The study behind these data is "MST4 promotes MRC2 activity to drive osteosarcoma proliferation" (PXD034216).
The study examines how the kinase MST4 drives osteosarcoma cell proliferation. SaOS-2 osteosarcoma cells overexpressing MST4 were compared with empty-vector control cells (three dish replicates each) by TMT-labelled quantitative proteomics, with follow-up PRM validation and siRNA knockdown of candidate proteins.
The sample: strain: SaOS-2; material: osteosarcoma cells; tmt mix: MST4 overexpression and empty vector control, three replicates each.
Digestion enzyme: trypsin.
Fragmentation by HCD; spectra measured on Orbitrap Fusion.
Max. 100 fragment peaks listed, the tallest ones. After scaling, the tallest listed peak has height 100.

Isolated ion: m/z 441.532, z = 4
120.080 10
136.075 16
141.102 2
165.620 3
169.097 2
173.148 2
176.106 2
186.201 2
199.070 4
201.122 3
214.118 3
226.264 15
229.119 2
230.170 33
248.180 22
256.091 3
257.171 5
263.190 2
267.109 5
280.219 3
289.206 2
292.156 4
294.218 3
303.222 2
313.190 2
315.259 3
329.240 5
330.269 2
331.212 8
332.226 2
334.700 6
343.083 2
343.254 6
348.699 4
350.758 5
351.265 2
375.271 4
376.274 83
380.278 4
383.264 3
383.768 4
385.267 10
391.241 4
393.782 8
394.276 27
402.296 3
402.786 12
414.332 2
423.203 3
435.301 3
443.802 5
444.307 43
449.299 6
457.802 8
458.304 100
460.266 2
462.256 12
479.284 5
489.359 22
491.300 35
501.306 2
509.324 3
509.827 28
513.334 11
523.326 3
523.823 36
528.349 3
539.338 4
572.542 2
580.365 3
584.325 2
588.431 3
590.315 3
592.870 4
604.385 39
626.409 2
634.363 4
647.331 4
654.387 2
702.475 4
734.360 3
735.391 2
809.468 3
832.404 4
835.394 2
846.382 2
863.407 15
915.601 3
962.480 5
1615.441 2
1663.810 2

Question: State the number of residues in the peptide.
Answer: Number of residues: 9.

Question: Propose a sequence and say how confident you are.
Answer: (+229.16)-K(+229.16)LSQMILDK(+229.16), confident

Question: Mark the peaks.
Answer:
201.122  int(LS)
229.119  int(LD)
230.170  tag ion
294.218  b1 2+
350.758  b2 2+
376.274  y1
385.267  b3-H2O 2+
394.276  b3 2+
449.299  b4-H2O 2+
458.304  b4 2+
491.300  y2
523.823  b5 2+
580.365  b6 2+
604.385  y3
915.601  b4

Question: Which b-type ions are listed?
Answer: b1, b2, b3, b4, b5 and b6.